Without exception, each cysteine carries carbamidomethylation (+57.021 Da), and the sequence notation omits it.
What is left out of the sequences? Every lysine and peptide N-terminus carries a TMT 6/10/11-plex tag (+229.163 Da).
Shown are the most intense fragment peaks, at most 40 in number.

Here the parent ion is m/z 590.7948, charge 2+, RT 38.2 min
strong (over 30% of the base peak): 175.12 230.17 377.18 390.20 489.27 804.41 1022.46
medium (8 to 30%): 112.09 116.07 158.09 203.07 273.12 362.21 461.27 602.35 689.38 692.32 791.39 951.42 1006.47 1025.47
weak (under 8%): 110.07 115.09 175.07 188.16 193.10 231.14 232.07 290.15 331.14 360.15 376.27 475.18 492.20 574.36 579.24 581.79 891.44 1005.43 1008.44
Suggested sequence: CVLSDSDR (near certain)
Mods: only the fixed ones
Calculated monoisotopic mass: 1179.5757 Da
Bonds covered: 7 of 7
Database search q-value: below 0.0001
Annotated peaks:
mz,ion
112.09,R-NH3 immonium
158.09,y1-NH3
175.07,int. SD-CO
175.12,y1
203.07,int. SD
230.17,cleaved tag
273.12,y2-NH3
290.15,y2
360.15,y3-NH3
362.21,a1
377.18,y3
390.20,b1
461.27,a2
475.18,y4-NH3
489.27,b2
492.20,y4
574.36,a3
579.24,y5
581.79,p-H2O++
602.35,b3
689.38,b4
692.32,y6
791.39,y7
804.41,b5
891.44,b6
1006.47,b7

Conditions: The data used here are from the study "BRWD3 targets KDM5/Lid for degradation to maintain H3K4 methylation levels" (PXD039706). Organism(s): Drosophila melanogaster. Sample conditions: material: embryos; time: 18-24 h after egg laying; extract: anti-HA immunoprecipitation; mixed conditions: BRWD3-HA IP and Oregon-R control IP, 3 replicates each. The digesting enzyme was trypsin. Fragmentation: HCD; instrument: Orbitrap Fusion.